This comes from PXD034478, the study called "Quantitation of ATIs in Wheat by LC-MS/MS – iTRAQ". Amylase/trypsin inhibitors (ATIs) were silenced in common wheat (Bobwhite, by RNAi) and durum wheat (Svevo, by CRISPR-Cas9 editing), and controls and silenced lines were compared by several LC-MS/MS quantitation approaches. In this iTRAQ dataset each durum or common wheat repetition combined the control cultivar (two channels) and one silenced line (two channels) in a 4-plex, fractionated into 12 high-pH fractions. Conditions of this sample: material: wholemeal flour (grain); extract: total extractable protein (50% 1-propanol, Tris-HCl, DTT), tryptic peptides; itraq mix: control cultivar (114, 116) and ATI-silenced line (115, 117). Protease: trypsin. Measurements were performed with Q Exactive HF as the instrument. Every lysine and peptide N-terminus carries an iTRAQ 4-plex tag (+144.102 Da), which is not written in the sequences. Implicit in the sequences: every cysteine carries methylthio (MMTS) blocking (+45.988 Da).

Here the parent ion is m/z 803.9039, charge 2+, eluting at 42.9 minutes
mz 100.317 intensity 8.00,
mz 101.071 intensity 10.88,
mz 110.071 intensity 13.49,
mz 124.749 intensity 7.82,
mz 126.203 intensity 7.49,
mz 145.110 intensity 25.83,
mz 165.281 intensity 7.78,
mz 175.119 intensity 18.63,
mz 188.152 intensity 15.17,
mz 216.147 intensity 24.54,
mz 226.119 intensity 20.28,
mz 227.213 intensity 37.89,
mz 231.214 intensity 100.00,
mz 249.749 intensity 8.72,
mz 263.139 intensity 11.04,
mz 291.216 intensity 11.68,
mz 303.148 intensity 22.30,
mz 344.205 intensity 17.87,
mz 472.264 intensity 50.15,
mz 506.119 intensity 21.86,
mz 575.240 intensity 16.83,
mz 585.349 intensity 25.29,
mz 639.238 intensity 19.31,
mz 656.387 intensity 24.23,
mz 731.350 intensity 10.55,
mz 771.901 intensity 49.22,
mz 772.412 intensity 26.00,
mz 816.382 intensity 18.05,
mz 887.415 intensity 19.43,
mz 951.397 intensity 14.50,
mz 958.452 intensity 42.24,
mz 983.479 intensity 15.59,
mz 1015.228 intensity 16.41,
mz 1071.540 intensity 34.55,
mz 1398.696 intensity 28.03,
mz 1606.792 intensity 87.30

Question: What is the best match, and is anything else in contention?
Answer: {"AQQLAAQLPAM(ox)CR": "secure"}

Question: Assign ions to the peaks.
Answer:
- 175.119: y1
- 639.238: y5
- 216.147: b1
- 344.205: b2
- 472.264: b3
- 585.349: b4
- 656.387: b5
- 575.240: y5-CH4SO
- 816.382: y7-CH4SO
- 1071.540: y10-CH4SO
- 188.152: a1
- 771.901: prec-CH4SO++
- 1606.792: prec
- 101.071: immonium Q
- 145.110: intact tag

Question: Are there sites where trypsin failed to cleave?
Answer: Count: 0.

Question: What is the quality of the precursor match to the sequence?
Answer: The theoretical value, m/z 803.9028, yields a relative error of +1.3 ppm.

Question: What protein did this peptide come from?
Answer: Glutenin, high molecular weight subunit PC256 (P02861, Triticum aestivum), residues 78 to 90 (not unique: other genes encoding it, 52).

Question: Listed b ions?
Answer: b1, b2, b3, b4 and b5.